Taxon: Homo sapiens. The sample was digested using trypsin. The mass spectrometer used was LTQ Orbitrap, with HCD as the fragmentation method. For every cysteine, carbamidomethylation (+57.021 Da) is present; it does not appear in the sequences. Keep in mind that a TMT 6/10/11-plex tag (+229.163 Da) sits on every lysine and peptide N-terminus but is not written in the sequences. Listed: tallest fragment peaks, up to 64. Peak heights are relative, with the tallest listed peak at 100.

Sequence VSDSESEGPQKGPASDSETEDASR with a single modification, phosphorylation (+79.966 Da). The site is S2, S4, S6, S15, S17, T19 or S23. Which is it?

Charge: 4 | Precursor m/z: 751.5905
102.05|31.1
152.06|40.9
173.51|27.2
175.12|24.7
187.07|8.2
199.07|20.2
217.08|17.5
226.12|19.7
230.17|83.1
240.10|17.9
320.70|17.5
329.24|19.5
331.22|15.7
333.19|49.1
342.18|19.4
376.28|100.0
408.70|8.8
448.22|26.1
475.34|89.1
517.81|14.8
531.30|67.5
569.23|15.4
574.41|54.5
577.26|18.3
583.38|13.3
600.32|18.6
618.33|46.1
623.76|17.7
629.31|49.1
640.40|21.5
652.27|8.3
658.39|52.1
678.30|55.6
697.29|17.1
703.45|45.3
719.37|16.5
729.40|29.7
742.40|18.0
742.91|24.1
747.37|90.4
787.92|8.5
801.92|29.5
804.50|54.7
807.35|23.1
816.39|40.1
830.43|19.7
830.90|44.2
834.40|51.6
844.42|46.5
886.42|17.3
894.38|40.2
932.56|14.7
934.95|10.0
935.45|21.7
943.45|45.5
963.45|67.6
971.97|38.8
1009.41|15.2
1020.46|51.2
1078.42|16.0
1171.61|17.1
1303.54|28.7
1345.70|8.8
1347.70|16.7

The site that agrees with y8+ at 894.38 and y9+ at 1009.41 is S15 and not S17. Judged by y6+ at 678.30, y7+ at 807.35 and y8+ at 894.38, the fit is to S15 and not to T19. Placement on S15 fits y3+ at 333.19, y6+ at 678.30 and y8+ at 894.38; placement on S23 does not. Answer: S15 (VSDSESEGPQKGPAS(ph)DSETEDASR).

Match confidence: secure, 99%
Assigned peaks: 102.05 = immonium E; 175.12 = y1+; 187.07 = internal-EG; 199.07 = internal-SE-H2O; 217.08 = internal-SE; 226.12 = internal-PQ; 230.17 = intact tag; 329.24 = b1+; 333.19 = y3+; 448.22 = y4+; 531.30 = b3+; 577.26 = y5+; 583.38 = internal-PQK; 600.32 = b4-H2O+; 618.33 = b4+; 623.76 = y12-H3PO4++; 640.40 = internal-GPQK; 652.27 = y13-H3PO4++; 678.30 = y6+; 719.37 = a5+; 747.37 = b5+; 801.92 = b11++; 807.35 = y7+; 816.39 = b6-H2O+; 830.43 = b12++; 830.90 = y14-H3PO4++; 834.40 = b6+; 894.38 = y8+; 935.45 = a7+; 943.45 = y16-H3PO4++; 963.45 = b7+; 971.97 = y17-H3PO4++; 1009.41 = y9+; 1020.46 = b8+; 1078.42 = y10-H3PO4+; 1303.54 = y13-H3PO4+